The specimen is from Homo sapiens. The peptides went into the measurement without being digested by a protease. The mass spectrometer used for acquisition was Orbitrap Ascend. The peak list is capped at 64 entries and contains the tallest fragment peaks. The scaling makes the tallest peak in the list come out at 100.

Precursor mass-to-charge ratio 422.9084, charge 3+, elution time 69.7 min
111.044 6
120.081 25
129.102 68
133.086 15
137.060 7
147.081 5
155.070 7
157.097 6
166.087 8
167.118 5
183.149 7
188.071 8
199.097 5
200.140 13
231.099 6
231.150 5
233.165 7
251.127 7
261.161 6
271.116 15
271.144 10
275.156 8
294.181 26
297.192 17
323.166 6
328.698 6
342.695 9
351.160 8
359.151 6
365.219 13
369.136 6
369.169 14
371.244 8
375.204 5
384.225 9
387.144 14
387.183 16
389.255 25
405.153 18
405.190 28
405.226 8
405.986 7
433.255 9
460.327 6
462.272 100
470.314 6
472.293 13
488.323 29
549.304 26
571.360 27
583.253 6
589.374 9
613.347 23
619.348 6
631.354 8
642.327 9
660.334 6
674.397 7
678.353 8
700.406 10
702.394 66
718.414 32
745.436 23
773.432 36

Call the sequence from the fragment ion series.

Converting the precursor at m/z 422.9084 (3+) to neutral mass gives 1265.703 Da.

y series read C-terminus first; origin at water plus a proton (19.018):
y1 166.087: +147.069 = F
y2 294.181: +128.094 = K
y3 365.219: +71.038 = A
y4 462.272: +97.053 = P
y5 549.304: +87.032 = S
y6 678.353: +129.049 = E
MH+ minus the last y ion: 588.36 = residues left unassigned

b ladder, read from the N-terminal end, beginning with a proton (1.007):
b? 389.255: +388.248 = residues left unassigned
b? 488.323: +99.068 = V
b? 589.374: +101.051 = T
b? 718.414: +129.040 = E

Partial sequence: (388.248 Da)VTESPAKF.

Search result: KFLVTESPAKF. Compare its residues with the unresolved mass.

The gap of 388.248 is KFL, calculated 388.247.
The whole peptide comes to 1265.702 Da, against 1265.703 measured.

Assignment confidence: 99%
Peak annotations: 166.087: y1; 294.181: y2; 365.219: y3; 462.272: y4; 549.304: y5; 275.156: y5^2+; 678.353: y6; 389.255: b3; 488.323: b4; 589.374: b5; 718.414: b6; 660.334: y6-H2O; 371.244: b3-H2O; 470.314: b4-H2O; 571.360: b5-H2O; 700.406: b6-H2O; 460.327: a4; 297.192: internal-PAK; 384.225: internal-SPAK; 120.081: imm. F